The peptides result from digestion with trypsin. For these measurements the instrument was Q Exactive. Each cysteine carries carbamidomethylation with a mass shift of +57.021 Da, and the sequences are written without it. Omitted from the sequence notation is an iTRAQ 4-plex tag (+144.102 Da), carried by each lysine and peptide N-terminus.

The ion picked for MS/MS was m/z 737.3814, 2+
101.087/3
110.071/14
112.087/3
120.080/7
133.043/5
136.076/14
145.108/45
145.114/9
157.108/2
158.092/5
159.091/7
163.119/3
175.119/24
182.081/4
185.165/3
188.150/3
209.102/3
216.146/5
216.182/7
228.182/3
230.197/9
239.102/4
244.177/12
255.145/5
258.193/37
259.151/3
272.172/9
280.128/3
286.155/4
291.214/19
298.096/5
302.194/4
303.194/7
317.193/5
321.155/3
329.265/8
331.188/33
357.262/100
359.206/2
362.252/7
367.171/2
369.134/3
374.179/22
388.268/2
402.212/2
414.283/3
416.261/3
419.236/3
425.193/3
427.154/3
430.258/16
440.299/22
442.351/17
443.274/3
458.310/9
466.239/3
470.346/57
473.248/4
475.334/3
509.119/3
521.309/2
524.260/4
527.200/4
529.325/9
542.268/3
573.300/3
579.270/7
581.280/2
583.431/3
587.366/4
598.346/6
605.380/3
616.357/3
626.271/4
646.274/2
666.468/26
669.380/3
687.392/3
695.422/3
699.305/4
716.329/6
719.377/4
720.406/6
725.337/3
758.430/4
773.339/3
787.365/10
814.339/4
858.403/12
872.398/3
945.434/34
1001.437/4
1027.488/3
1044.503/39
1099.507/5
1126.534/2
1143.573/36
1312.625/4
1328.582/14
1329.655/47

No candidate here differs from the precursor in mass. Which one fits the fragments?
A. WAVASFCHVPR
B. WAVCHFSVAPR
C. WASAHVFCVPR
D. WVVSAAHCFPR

Option: D; peptide: WVVSAAHCFPR. Matches (b and y ions) = 4 for A, 5 for B, 4 for C and 16 for D.

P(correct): 0.99
Fragment annotation: whole tag (145.108) | y9+ (1044.503) | y10+ (1143.573) | y8+ (945.434) | b1+ (331.188) | y1+ (175.119) | b2+ (430.258) | immonium H (110.071) | y7+ (858.403) | y6+ (787.365) | b3+ (529.325) | y2+ (272.172) | immonium F (120.080) | a1+ (303.194) | y4+ (579.270) | immonium W (159.091) | b4-H2O+ (598.346) | y5+ (716.329) | y2-NH3+ (255.145) | immonium C(cam) (133.043) | y1-NH3+ (158.092) | b6+ (758.430) | y5-NH3+ (699.305) | y3+ (419.236) | b5+ (687.392) | b5-H2O+ (669.380) | immonium R-NH3 (112.087) | AHC internal (369.134) | b4+ (616.357) | y3-NH3+ (402.212) | y1-H2O+ (157.108) | SAAH internal (367.171)